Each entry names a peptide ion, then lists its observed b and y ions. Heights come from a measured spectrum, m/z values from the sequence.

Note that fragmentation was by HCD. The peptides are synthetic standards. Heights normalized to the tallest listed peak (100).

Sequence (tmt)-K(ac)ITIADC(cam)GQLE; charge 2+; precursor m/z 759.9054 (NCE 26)
[148.060,11] <y1>;
[261.145,75] <y2>;
[389.203,6] <y3>;
[399.768,33] <b5^2+>;
[400.276,19] <b1>;
[446.225,3] <y4>;
[457.281,39] <b6^2+>;
[513.360,25] <b2>;
[537.297,26] <b7^2+>;
[565.807,15] <b8^2+>;
[606.255,7] <y5>;
[614.407,25] <b3>;
[629.837,14] <b9^2+>;
[686.379,98] <b10^2+>;
[721.282,5] <y6>;
[727.492,95] <b4>;
[792.319,7] <y7>;
[798.529,100] <b5>;
[913.556,84] <b6>;
[1073.586,26] <b7>;
[1130.608,21] <b8>;
[1258.666,51] <b9>

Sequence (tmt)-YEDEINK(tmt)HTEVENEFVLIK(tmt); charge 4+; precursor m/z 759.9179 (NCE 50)
[376.276,100] <y1>;
[393.234,16] <b1>;
[489.360,61] <y2>;
[496.601,5] <b8^3+>;
[522.276,15] <b2>;
[530.284,7] <b9^3+>;
[573.298,5] <b10^3+>;
[602.444,41] <y3>;
[606.321,1] <b11^3+>;
[637.303,70] <b3>;
[649.335,2] <b12^3+>;
[675.869,45] <b7^2+>;
[701.512,11] <y4>;
[744.398,10] <b8^2+>;
[766.346,66] <b4>;
[794.922,3] <b9^2+>;
[848.581,2] <y5>;
[859.443,7] <b10^2+>;
[879.430,15] <b5>;
[973.499,1] <b12^2+>;
[993.473,16] <b6>;
[1030.521,2] <b13^2+>

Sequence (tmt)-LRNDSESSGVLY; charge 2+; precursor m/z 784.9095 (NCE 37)
[182.081,18] <y1>;
[295.165,11] <y2>;
[343.254,11] <b1>;
[472.754,14] <b6^2+>;
[499.355,4] <b2>;
[516.270,11] <b7^2+>;
[559.786,27] <b8^2+>;
[588.296,100] <b9^2+>;
[613.398,3] <b3>;
[637.831,31] <b10^2+>;
[728.425,21] <b4>;
[944.500,11] <b6>;
[1031.532,5] <b7>;
[1118.564,8] <b8>;
[1175.585,82] <b9>;
[1274.654,16] <b10>

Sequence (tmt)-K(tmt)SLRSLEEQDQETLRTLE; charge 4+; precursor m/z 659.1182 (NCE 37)
[148.060,14] <y1>;
[261.145,4] <y2>;
[294.218,5] <b1^2+>;
[315.220,4] <b4^3+>;
[337.734,1] <b2^2+>;
[344.231,2] <b5^3+>;
[362.192,1] <y3>;
[381.925,1] <b6^3+>;
[394.276,2] <b3^2+>;
[424.940,16] <b7^3+>;
[467.954,27] <b8^3+>;
[510.640,25] <b9^3+>;
[515.842,2] <b5^2+>;
[518.293,13] <y4>;
[548.982,100] <b10^3+>;
[572.384,3] <b6^2+>;
[587.428,3] <b1>;
[591.668,15] <b11^3+>;
[631.377,17] <y5>;
[634.683,7] <b12^3+>;
[636.906,17] <b7^2+>;
[668.365,2] <b13^3+>;
[701.427,25] <b8^2+>;
[732.425,41] <y6>;
[758.094,3] <b15^3+>;
[765.456,11] <b9^2+>;
[822.970,36] <b10^2+>;
[861.468,27] <y7>;
[886.999,4] <b11^2+>;
[951.520,2] <b12^2+>;
[989.526,12] <y8>;
[1104.553,7] <y9>

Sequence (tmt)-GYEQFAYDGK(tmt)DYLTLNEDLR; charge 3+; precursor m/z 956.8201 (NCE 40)
[175.119,44] <y1>;
[287.192,15] <b1>;
[288.203,100] <y2>;
[403.230,7] <y3>;
[450.255,14] <b2>;
[532.273,2] <y4>;
[579.298,27] <b3>;
[646.315,5] <y5>;
[707.356,33] <b4>;
[759.400,4] <y6>;
[809.419,4] <b10^2+>;
[833.454,10] <y12^2+>;
[854.425,17] <b5>;
[860.447,6] <y7>;
[866.933,18] <b11^2+>;
[925.462,16] <b6>;
[948.464,5] <b12^2+>;
[972.499,2] <y14^2+>;
[973.531,5] <y8>;
[1005.006,3] <b13^2+>;
[1055.530,2] <b14^2+>;
[1088.525,5] <b7>;
[1136.595,23] <y9>;
[1203.552,14] <b8>;
[1251.622,5] <y10>;
[1291.634,2] <y19^2+>;
[1347.671,3] <b19^2+>;
[1665.901,2] <y12>

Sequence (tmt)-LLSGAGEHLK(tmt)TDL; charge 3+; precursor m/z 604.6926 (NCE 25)
[343.254,7] <b1>;
[456.338,5] <b2>;
[478.292,48] <y6^2+>;
[497.780,100] <b8^2+>;
[542.814,5] <y7^2+>;
[554.322,43] <b9^2+>;
[571.324,10] <y8^2+>;
[600.392,21] <b4>;
[671.429,7] <b5>;
[705.434,52] <y4>;
[728.450,10] <b6>;
[735.412,7] <y12^2+>;
[818.518,36] <y5>;
[857.493,33] <b7>;
[955.577,7] <y6>

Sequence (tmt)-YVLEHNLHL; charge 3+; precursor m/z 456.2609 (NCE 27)
[132.102,19] <y1>;
[269.161,23] <y2>;
[317.177,40] <y5^2+>;
[381.698,7] <y6^2+>;
[382.245,8] <y3>;
[393.234,17] <b1>;
[436.247,36] <b5^2+>;
[438.240,4] <y7^2+>;
[487.775,2] <y8^2+>;
[492.302,62] <b2>;
[493.269,100] <b6^2+>;
[496.288,24] <y4>;
[549.811,78] <b7^2+>;
[605.386,42] <b3>;
[618.340,31] <b8^2+>;
[633.347,27] <y5>;
[734.429,38] <b4>;
[762.389,11] <y6>;
[871.488,2] <b5>;
[875.473,2] <y7>;
[985.530,2] <b6>;
[1098.615,5] <b7>

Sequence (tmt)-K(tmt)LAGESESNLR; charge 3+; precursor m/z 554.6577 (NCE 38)
[175.119,71] <y1>;
[288.203,10] <y2>;
[294.218,44] <b1^2+>;
[350.760,35] <b2^2+>;
[386.278,44] <b3^2+>;
[402.246,5] <y3>;
[414.789,12] <b4^2+>;
[479.310,52] <b5^2+>;
[489.278,38] <y4>;
[522.826,30] <b6^2+>;
[587.348,79] <b7^2+>;
[587.428,4] <b1>;
[618.321,7] <y5>;
[630.864,63] <b8^2+>;
[687.885,100] <b9^2+>;
[705.353,41] <y6>;
[744.427,33] <b10^2+>;
[834.395,6] <y7>;
[891.417,40] <y8>;
[962.454,33] <y9>;
[1075.538,25] <y10>